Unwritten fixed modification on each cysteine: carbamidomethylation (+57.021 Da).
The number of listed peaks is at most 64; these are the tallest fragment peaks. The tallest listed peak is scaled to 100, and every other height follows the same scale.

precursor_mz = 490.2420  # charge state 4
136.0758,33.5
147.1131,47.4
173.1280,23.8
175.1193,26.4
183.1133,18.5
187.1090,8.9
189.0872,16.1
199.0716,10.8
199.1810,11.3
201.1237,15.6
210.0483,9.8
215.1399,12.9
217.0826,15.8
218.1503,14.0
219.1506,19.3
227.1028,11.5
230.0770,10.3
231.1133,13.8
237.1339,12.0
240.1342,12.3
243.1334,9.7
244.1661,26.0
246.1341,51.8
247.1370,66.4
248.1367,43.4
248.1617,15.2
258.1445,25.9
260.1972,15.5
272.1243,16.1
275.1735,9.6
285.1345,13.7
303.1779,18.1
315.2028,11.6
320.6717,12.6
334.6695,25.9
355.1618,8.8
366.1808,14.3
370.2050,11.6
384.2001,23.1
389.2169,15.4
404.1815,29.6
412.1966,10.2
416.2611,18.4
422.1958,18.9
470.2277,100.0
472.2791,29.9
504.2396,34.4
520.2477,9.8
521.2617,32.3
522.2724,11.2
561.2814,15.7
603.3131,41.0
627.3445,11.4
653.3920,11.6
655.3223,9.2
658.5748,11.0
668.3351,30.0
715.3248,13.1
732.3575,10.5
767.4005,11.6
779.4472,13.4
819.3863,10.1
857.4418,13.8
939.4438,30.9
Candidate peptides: {"HFHVFVGDLSSEVDNQK": "99%"}
Formula: C87H128N24O28 | Theoretical neutral mass: 1956.9330 Da | Bond coverage: 13 of 16 | Order not shown by the fragments: H1-F2, G7-D8, L9-S10
Ions assigned:
136.0758,33.5 (?)
147.1131,47.4 (y(1))
173.1280,23.8 (int LS-CO)
175.1193,26.4 (?)
183.1133,18.5 (int LS-H2O)
187.1090,8.9 (?)
189.0872,16.1 (int SE-CO)
199.0716,10.8 (int SE-H2O)
199.1810,11.3 (?)
201.1237,15.6 (int LS)
210.0483,9.8 (?)
215.1399,12.9 (?)
217.0826,15.8 (int SE)
218.1503,14.0 (?)
219.1506,19.3 (?)
227.1028,11.5 (?)
230.0770,10.3 (int DN)
231.1133,13.8 (?)
237.1339,12.0 (int HV)
240.1342,12.3 (?)
243.1334,9.7 (?)
244.1661,26.0 (?)
246.1341,51.8 (?)
247.1370,66.4 (?)
248.1367,43.4 (?)
248.1617,15.2 (?)
258.1445,25.9 (y(2)-NH3)
260.1972,15.5 (?)
272.1243,16.1 (int VGD)
275.1735,9.6 (y(2))
285.1345,13.7 (b(2))
303.1779,18.1 (?)
315.2028,11.6 (?)
320.6717,12.6 (?)
334.6695,25.9 (b(5)++)
355.1618,8.8 (?)
366.1808,14.3 (?)
370.2050,11.6 (?)
384.2001,23.1 (b(6)++)
389.2169,15.4 (y(3))
404.1815,29.6 (b(3)-H2O)
412.1966,10.2 (?)
416.2611,18.4 (?)
422.1958,18.9 (b(3))
470.2277,100.0 (b(8)++)
472.2791,29.9 (?)
504.2396,34.4 (y(4))
520.2477,9.8 (?)
521.2617,32.3 (b(4))
522.2724,11.2 (?)
561.2814,15.7 (b(10)-H2O++)
603.3131,41.0 (y(5))
627.3445,11.4 (?)
653.3920,11.6 (?)
655.3223,9.2 (?)
658.5748,11.0 (?)
668.3351,30.0 (b(5))
715.3248,13.1 (y(6)-NH3)
732.3575,10.5 (y(6))
767.4005,11.6 (b(6))
779.4472,13.4 (?)
819.3863,10.1 (y(7))
857.4418,13.8 (?)
939.4438,30.9 (b(8))

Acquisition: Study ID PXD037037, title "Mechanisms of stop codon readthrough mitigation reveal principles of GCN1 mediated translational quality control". Organisms in this study: Caenorhabditis elegans and Homo sapiens. Cleaved with trypsin. Fragmentation was carried out by HCD, with Q Exactive HF as the instrument.